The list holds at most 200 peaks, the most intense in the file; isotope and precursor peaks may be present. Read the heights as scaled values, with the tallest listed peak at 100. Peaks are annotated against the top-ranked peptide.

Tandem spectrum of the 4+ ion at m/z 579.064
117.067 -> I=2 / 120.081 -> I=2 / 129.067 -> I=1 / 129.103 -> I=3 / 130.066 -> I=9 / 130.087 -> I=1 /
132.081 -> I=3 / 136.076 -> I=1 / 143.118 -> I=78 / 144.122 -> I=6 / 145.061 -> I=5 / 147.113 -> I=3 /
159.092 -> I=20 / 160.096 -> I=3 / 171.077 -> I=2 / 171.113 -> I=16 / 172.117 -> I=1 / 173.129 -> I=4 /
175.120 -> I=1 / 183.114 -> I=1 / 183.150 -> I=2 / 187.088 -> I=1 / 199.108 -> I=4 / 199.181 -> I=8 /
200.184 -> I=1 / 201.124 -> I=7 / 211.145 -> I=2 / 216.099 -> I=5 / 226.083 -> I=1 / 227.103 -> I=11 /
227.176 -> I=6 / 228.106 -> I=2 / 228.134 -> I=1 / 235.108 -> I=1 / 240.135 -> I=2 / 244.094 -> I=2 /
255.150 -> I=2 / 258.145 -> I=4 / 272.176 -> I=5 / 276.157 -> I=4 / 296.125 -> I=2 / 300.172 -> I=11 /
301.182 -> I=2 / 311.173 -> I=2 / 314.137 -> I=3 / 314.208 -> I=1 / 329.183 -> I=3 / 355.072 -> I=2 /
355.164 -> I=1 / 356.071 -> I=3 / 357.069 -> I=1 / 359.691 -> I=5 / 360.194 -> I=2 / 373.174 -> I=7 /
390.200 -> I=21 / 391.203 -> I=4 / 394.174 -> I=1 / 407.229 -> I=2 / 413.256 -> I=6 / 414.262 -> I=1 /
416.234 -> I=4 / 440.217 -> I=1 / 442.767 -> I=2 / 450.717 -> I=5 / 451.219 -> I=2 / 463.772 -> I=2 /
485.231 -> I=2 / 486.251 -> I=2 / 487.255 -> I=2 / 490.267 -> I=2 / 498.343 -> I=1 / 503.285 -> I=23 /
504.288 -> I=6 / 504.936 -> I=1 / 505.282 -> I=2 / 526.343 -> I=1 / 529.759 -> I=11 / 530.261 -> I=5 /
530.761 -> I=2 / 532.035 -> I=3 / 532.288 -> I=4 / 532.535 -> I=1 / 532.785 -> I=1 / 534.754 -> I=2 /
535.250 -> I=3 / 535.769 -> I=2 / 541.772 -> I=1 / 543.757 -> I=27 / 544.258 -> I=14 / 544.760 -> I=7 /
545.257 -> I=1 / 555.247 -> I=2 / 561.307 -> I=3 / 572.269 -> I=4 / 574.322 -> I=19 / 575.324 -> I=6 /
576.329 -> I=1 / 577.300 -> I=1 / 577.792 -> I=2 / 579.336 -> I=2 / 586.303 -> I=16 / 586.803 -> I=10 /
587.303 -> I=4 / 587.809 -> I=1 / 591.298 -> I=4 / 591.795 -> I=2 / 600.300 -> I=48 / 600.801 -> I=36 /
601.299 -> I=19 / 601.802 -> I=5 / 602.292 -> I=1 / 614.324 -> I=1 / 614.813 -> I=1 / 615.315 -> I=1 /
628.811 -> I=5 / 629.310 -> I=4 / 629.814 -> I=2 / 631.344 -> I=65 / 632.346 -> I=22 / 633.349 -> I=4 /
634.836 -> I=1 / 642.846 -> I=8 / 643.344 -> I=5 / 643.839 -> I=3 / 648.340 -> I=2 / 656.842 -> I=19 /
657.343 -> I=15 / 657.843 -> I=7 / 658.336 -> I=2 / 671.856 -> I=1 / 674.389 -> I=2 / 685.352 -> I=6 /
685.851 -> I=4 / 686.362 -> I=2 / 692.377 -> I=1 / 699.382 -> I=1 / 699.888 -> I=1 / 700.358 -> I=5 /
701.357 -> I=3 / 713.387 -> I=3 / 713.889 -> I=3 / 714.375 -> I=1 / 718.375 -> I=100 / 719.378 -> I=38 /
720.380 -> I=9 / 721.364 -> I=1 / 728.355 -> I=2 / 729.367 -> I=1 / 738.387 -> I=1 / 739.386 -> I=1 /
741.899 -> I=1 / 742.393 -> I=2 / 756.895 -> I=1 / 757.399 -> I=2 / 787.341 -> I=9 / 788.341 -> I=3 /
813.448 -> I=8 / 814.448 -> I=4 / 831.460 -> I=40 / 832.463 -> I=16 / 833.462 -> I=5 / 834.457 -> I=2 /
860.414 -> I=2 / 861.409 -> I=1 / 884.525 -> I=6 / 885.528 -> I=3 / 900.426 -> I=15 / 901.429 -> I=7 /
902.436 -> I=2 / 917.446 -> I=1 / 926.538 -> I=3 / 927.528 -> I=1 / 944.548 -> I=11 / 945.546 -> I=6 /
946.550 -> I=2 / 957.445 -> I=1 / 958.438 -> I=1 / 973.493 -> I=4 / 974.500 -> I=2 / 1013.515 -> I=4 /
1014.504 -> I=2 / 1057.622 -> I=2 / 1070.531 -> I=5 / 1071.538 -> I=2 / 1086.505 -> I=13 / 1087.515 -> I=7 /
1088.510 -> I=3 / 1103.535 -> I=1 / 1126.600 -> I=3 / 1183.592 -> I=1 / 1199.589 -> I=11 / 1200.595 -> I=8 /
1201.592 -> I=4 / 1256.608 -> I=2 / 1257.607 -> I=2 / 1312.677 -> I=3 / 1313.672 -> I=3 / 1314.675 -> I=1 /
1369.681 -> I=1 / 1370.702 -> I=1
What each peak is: 117.067: internal SG-CO | 129.067: internal GA | 129.103: y1-H2O | 130.087: y1-NH3 | 143.118: a2 | 144.122: a2 iso1 | 145.061: internal SG | 147.113: y1 | 159.092: imm W | 160.096: imm W iso1 | 171.113: b2 | 172.117: b2 iso1 | 173.129: internal LS-CO | 183.114: internal LS-H2O | 183.150: internal IP-CO | 187.088: y3-NH3++ | 199.108: internal PE-CO | 199.181: internal LL-CO | 200.184: internal LL-CO iso1 | 201.124: internal LS | 211.145: internal IP | 216.099: internal SGA | 226.083: internal NE-H2O | 227.103: internal PE | 227.176: internal LL | 228.106: internal PE iso1 | 228.134: internal IN | 244.094: internal NE | 258.145: y2-H2O | 272.176: internal LW-CO | 276.157: y2 | 296.125: internal PES-H2O | 300.172: internal LW | 314.137: internal PES | 314.208: internal LLS | 329.183: internal LSGA | 359.691: y7++ | 360.194: y7++ iso1 | 373.174: y3-NH3 | 390.200: y3 | 391.203: y3 iso1 | 407.229: y8-H2O++ | 413.256: internal LWL | 414.262: internal LWL iso1 | 416.234: y8++ | 463.772: y9-H2O++ | 503.285: y4 | 504.288: y4 iso1 | 526.343: internal LWLL | 535.769: b10++ | 574.322: y5 | 575.324: y5 iso1 | 576.329: y5 iso2 | 628.811: b11++ | 629.310: b11++ iso1 | 629.814: b11++ iso2 | 631.344: y6 | 632.346: y6 iso1 | 633.349: y6 iso2 | 685.352: b12++ | 685.851: b12++ iso1 | 700.358: y7-H2O | 701.357: y7-H2O iso1 | 718.375: y7 | 719.378: y7 iso1 | 720.380: y7 iso2 | 741.899: b13++ | 813.448: y8-H2O | 814.448: y8-H2O iso1 | 831.460: y8 | 832.463: y8 iso1 | 833.462: y8 iso2 | 926.538: y9-H2O | 944.548: y9 | 945.546: y9 iso1 | 946.550: y9 iso2 | 957.445: b9 | 1057.622: y10 | 1070.531: b10 | 1071.538: b10 iso1 | 1256.608: b11 | 1257.607: b11 iso1
Sequence: GIPESMRGELWLLLSGAINEK
Probability correct: 98%
Other candidates: none
Mods: none; Formula: C103H169N27O31S; Calculated mass: 2312.2199 Da; Bond coverage: 13 of 20; Organism: Homo sapiens; Measured neutral mass: 2312.227 Da; Order not shown by the fragments: G1-I2, P3-E9

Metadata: organism=Homo sapiens. For digestion, trypsin was used. Fragmented by HCD.